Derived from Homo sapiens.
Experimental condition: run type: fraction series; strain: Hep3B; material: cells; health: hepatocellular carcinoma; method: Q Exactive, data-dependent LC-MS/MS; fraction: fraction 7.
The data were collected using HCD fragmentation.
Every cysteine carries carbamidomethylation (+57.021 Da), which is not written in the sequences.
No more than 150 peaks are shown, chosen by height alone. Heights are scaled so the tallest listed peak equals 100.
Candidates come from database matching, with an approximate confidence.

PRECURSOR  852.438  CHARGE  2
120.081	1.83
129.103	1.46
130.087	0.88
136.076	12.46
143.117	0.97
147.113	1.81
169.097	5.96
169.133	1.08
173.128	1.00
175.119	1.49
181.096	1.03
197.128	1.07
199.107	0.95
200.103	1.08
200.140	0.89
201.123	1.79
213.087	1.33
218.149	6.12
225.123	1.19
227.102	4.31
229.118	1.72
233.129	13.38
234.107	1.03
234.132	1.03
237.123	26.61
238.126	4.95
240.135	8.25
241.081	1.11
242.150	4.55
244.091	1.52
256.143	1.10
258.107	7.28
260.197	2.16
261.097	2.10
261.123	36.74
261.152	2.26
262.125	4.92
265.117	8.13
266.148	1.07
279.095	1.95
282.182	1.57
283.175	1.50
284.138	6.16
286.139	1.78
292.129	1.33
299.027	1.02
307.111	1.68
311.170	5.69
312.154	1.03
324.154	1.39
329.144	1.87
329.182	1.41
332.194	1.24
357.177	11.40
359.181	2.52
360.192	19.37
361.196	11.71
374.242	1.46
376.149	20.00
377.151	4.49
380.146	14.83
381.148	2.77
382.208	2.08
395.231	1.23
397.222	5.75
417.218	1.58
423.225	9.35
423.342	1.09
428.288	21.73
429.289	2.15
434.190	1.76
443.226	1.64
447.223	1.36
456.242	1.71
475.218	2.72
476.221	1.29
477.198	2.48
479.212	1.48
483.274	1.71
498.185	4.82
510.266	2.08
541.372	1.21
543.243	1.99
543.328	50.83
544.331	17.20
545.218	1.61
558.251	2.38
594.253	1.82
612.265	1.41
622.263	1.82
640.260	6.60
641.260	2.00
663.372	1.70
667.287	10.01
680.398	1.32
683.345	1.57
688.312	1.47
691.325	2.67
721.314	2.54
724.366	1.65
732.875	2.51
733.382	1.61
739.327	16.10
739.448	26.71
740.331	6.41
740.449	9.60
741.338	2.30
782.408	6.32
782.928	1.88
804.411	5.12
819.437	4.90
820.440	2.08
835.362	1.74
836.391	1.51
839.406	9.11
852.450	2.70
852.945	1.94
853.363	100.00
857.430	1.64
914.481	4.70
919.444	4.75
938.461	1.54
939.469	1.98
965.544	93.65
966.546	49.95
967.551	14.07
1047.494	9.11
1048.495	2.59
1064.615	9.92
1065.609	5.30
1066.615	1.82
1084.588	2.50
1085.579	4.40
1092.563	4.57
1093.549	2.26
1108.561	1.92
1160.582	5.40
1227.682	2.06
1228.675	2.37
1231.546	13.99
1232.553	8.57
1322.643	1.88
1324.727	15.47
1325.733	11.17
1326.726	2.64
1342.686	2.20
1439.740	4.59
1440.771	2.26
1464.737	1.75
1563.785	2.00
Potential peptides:
1. TYDPYVPEPVPWLK - 99%
Mods: none
Calculated monoisotopic mass: 1702.8607 Da
Intensity explained: 59%
Backbone bonds with an ion: 9 of 13
Protein: Pre-rRNA-processing protein TSR1 homolog (TSR1, Q2NL82)
Organism: Homo sapiens
Order taken from the database: T1-Y2, P7-E8, P9-V10, P11-W12
Peak identities:
mz,ion
129.103,y1-H2O
130.087,y1-NH3
136.076,imm(Y)
147.113,y1
169.133,internal-VP-CO
197.128,internal-VP
199.107,internal-PE-CO
213.087,internal-DP
227.102,internal-PE
233.129,internal-PY-CO
234.132,internal-PY-CO 13C
237.123,a2
238.126,a2 13C
256.143,internal-PW-CO
260.197,y2
261.123,internal-PY
262.125,internal-PY 13C
265.117,b2
279.095,internal-YD
284.138,internal-PW
324.154,internal-PEP
360.192,internal-PYV
376.149,internal-YDP
377.151,internal-YDP 13C
380.146,b3
381.148,b3 13C
397.222,internal-PWL
423.225,internal-VPEP
475.218,internal-DPYV
476.221,internal-DPYV 13C
477.198,b4
483.274,y8 2+
543.328,y4
544.331,y4 13C
612.265,a5
640.260,b5
641.260,b5 13C
721.314,b6-H2O
739.327,b6
739.448,y6
740.331,b6 13C
740.449,y6 13C
741.338,b6 13C2
965.544,y8
966.546,y8 13C
967.551,y8 13C2
1064.615,y9
1065.609,y9 13C
1066.615,y9 13C2
1227.682,y10
1228.675,y10 13C
1324.727,y11
1325.733,y11 13C
1326.726,y11 13C2
1439.740,y12